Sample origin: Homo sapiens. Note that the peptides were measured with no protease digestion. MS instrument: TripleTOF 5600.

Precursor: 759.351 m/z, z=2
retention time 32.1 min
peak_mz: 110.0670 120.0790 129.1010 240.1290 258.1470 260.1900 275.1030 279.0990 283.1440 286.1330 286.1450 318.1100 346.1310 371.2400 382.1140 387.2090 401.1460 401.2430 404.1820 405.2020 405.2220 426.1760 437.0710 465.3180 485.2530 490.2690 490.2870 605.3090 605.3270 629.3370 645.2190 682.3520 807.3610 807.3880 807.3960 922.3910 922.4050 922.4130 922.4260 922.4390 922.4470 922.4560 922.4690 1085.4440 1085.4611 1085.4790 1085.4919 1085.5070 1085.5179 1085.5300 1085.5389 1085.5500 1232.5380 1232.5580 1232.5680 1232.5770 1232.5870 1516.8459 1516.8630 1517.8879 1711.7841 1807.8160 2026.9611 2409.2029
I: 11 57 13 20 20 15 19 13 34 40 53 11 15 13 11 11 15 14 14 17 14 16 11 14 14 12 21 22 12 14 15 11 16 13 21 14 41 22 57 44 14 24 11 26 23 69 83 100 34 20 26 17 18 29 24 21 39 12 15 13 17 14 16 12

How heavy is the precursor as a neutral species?
1516.687 Da, the result of (m/z minus 1.00728) times 2.

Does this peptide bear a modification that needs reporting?
No reportable modification.

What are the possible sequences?
GDLFYDCVDTEIK 99%

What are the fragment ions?
1085.4790,y9
120.0790,imm F
286.1450,b3
1232.5580,y10
605.3090,y5
922.4130,y8
490.2870,y4
258.1470,a3
260.1900,y2
807.3880,y7
129.1010,y1-H2O
318.1100,internal DCV

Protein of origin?
Secernin-1 (SCRN1, Q12765), residues 399 to 411.

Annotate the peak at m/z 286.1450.
That's b3 at m/z 286.1450, in other words the first 3 residues (GDL), charge 1+.